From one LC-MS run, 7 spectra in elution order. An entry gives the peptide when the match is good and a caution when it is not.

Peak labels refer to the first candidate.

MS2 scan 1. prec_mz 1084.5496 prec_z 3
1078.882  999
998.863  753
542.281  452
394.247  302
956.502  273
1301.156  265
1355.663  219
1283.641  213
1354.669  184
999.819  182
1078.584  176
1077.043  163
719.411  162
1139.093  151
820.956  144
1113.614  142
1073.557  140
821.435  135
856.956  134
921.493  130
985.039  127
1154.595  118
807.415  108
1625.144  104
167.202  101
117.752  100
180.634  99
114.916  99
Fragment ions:
394.25: internal PPAK
542.28: y10++
807.42: b15++
1073.56: b10
1078.88: precursor-NH3+++
1154.60: y11
1283.64: y12
1301.16: y25++
1354.67: y13
1355.66: y13 M+1
First choice: QEPPAKPVEPEKPDAANVAEAPPSDESKPAR - possible, 60%

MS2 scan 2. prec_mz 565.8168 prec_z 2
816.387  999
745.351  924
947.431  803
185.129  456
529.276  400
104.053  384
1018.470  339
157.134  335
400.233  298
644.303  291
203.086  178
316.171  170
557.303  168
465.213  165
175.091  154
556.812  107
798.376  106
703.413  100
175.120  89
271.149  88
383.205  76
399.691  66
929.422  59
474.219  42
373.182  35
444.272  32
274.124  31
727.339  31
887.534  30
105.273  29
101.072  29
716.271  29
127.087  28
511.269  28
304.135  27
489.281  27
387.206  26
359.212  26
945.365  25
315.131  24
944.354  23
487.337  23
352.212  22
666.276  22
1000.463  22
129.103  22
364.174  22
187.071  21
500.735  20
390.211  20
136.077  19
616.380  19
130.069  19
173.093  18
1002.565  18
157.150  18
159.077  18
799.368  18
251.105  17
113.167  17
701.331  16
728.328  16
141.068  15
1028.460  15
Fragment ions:
101.07: a1
175.12: y1
315.13: b3
352.21: y6++
444.27: y8++
487.34: y4
556.81: precursor-H2O++
557.30: precursor-NH3++
616.38: y5
703.41: y6
887.53: y8
1002.57: y9
First choice: QDALSEKLAR - probable, 90%
Modified residues: none
Theoretical neutral mass: 1129.6091 Da
Precursor error: +8.8 ppm
Intensity explained: 9%
Source protein: Valine--tRNA ligase (valS, A0A4P6HFE9)
Protein positions: 865-874
Likely interfering peptide: LAMATDEPQR, charge 2, m/z 566.28; its peaks: b2 185.13, b3 316.17, b4 387.21, y3 400.23, y4 529.28, y5 644.30, y6 745.35, y7 816.39, y8 947.43, y9 1018.47

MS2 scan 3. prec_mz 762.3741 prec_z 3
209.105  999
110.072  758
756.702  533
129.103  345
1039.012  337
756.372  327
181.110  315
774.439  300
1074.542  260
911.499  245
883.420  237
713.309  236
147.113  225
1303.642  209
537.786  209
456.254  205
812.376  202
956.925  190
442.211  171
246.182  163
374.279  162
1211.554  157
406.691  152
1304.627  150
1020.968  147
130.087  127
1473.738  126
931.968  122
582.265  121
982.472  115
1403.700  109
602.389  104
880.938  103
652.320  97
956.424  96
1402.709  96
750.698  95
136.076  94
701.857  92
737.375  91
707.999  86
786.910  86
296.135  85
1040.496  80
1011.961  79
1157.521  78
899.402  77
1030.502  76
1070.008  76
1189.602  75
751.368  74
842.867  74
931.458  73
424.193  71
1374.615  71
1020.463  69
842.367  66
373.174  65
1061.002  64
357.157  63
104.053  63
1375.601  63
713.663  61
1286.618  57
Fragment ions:
104.05: immonium M
110.07: immonium H
129.10: y1-H2O
130.09: y1-NH3
136.08: immonium Y
147.11: y1
181.11: a2
209.11: b2
246.18: y2
296.14: b3
357.16: b7++
374.28: y3
406.69: b8++
424.19: b4
442.21: b9++
456.25: y8++
537.79: y9++
582.27: b6
602.39: y5
652.32: y11++
701.86: y12++
713.31: b7
737.38: y13++
756.37: precursor-H2O+++
756.70: precursor-NH3+++
774.44: y7
786.91: y14++
812.38: b8
842.37: b16++
842.87: b16++ M+1
880.94: y16++
883.42: b9
911.50: y8
931.46: y17++
931.97: y17++ M+1
956.42: b18++
956.93: b18++ M+1
982.47: b10
1011.96: b19-NH3++
1020.46: b19++
1020.97: b19++ M+1
1030.50: y19-NH3++
1039.01: y19++
1061.00: b20-H2O++
1070.01: b20++
1074.54: y20++
1189.60: y10
1211.55: b12
1286.62: y11-NH3
1303.64: y11
1374.62: b13
1402.71: y12
1473.74: y13
First choice: HASQTGMVAVNDYHGDLDKVK - confident, 99%
Modified residues: none
Theoretical neutral mass: 2284.0906 Da
Precursor error: +4.3 ppm
Intensity explained: 91%
Source protein: Sialate O-acetylesterase domain-containing protein (C3Y92_20290, A0A4P6HQL5)
Protein positions: 145-165

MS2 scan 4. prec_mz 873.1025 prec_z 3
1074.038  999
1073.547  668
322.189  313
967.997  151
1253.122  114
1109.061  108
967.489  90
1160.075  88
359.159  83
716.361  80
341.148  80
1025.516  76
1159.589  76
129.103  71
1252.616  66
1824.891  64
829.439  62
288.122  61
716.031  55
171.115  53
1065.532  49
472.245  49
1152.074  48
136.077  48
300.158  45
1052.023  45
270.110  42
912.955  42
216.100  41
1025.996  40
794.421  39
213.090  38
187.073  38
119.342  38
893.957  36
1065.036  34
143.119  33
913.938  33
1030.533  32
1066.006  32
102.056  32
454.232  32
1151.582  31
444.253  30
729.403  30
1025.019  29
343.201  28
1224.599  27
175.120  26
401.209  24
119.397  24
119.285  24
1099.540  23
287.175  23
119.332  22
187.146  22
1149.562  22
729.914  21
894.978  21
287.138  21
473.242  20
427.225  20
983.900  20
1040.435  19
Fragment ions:
102.06: immonium E
143.12: a2
171.12: b2
175.12: y1
270.11: internal GET-H2O
288.12: internal GET
300.16: b3
322.19: y2
359.16: internal GETA
401.21: b4
454.23: b5-H2O
472.25: b5
729.40: y12++
829.44: y14++
893.96: y15++
967.49: y16++
968.00: y16++ M+1
1025.02: y17++
1065.04: y18-NH3++
1065.53: y18-NH3++ M+1
1073.55: y18++
1109.06: y19++
1159.59: y20++
1252.62: y22++
1253.12: y22++ M+1
First choice: IGETAPDFEAETTHGILRLEDFR - probable, 90%
Modified residues: none
Theoretical neutral mass: 2616.2820 Da
Precursor error: +1.4 ppm
Intensity explained: 49%
Source protein: Peroxiredoxin (C3Y92_04570, A0A4P6HJC4)
Protein positions: 12-34

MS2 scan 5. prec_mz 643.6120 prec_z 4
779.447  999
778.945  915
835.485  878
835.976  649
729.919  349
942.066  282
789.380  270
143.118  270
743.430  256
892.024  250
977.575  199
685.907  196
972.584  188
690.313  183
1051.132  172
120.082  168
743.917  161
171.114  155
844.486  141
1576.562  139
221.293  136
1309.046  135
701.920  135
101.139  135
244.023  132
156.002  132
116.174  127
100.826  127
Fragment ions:
120.08: immonium F
143.12: a2
171.11: b2
685.91: y12++
690.31: b7
743.43: y13++
778.95: y14++
779.45: y14++ M+1
789.38: b8
835.49: y15++
844.49: y7
892.02: y16++
972.58: y8
First choice: IGGDEFAVIIADVDLAKAKEVIER - probable, 90%
Modified residues: none
Theoretical neutral mass: 2570.3956 Da
Precursor error: +9.1 ppm
Intensity explained: 62%
Source protein: Diguanylate cyclase DosC (C3Y92_17410, A0A4P6HQD3)
Protein positions: 283-306

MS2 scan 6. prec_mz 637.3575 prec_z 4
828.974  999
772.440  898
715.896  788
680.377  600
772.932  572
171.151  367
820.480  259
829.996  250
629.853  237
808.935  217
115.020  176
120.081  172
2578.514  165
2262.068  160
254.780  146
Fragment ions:
120.08: immonium F
171.15: a2
629.85: y11++
680.38: y12++
715.90: y13++
772.44: y14++
828.97: y15++
First choice: VVDFTNTIIIATSNLGSDIIQRR - possible, 60%

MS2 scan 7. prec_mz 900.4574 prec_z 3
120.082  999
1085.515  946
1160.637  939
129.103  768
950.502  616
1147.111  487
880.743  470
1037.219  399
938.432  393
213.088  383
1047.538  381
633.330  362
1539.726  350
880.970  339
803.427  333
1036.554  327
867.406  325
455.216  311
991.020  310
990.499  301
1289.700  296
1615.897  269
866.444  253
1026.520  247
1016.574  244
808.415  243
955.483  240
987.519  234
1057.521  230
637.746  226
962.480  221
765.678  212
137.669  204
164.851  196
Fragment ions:
120.08: immonium F
213.09: internal PD
455.22: internal PDIE
633.33: y5
803.43: y7
867.41: b7
938.43: b8
950.50: y8
1057.52: a9
1085.52: b9
1160.64: y10
1539.73: b13
First choice: DRAFEFTAFPDIEPLFAVLESER - probable, 90%
Modified residues: none
Theoretical neutral mass: 2698.3279 Da
Precursor error: +8.3 ppm
Intensity explained: 47%
Source protein: Endonuclease MutS2 (mutS2, A0A4P6HK61)
Protein positions: 59-81

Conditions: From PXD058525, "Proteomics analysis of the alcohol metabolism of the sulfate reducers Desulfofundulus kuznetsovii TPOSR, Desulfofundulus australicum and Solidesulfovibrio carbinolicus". Conditions of this sample: material: cells; genotype: wild type; treatment: electron donor: ethanol; dose: 20 mM; medium: sulfate basal medium with cobalt and vitamin B12; time: mid-exponential phase. The peptides come from proteins digested with trypsin. Instrument used: Orbitrap Exploris 480. Fragmentation used: HCD.